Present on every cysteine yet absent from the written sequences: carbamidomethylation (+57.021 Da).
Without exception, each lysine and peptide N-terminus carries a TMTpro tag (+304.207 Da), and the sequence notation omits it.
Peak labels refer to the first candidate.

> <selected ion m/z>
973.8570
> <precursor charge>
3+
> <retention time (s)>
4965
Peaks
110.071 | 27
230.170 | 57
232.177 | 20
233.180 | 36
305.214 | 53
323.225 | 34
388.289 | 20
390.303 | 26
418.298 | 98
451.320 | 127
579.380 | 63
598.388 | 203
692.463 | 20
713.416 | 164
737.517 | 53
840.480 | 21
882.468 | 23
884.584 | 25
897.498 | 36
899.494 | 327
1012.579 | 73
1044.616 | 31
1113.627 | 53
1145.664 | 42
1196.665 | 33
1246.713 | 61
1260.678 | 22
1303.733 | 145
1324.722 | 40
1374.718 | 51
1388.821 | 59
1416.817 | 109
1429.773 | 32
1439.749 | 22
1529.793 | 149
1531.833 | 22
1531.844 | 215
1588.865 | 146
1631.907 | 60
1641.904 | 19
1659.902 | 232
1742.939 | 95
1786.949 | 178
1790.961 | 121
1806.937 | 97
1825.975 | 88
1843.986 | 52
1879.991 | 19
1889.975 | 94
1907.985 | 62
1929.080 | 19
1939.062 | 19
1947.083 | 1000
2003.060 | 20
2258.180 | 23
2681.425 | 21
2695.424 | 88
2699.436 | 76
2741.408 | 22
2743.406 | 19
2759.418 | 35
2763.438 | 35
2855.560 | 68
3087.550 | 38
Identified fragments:
451.320 → y1+
598.388 → y2+
713.416 → y3+
899.494 → y4+
1012.579 → y5+
1113.627 → y6+
737.517 → b1+
884.584 → b2+
1044.616 → b3+
1145.664 → b4+
1246.713 → b5+
1303.733 → b6+
1416.817 → b7+
1531.844 → b8+
1588.865 → b9+
1659.902 → b10+
1806.937 → b11+
1907.985 → b12+
882.468 → y4-NH3+
1196.665 → y7-CH4SO+
1324.722 → y9-CH4SO+
1439.749 → y10-CH4SO+
1641.904 → b10-H2O+
1742.939 → b11-CH4SO+
1843.986 → b12-CH4SO+
1889.975 → b12-H2O+
2003.060 → b13-H2O+
2258.180 → b15-CH4SO+
1388.821 → a7+
1631.907 → a10+
1879.991 → a12+
305.214 → tag ion
Shortlist:
* KFCTTGIDGAM(ox)TIWDFK	almost certain, 99%
PTMs: oxidation on M11 | Monoisotopic mass: 2918.5492 Da | Error: -0.0 ppm | Intensity explained: 52% | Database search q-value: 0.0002 | Protein's organism: Rattus norvegicus | Precursor neutral mass: 2918.549 Da | Order not shown by the fragments: none

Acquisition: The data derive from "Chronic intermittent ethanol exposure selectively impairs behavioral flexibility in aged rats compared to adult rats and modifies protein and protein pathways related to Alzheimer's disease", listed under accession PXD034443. The material is from Rattus norvegicus. The sample: material: hippocampus; time: aged (70 weeks old at start); tmt mix: ethanol gavage and water gavage rats; fraction: 16. Protease: trypsin. The instrument was Q Exactive HF.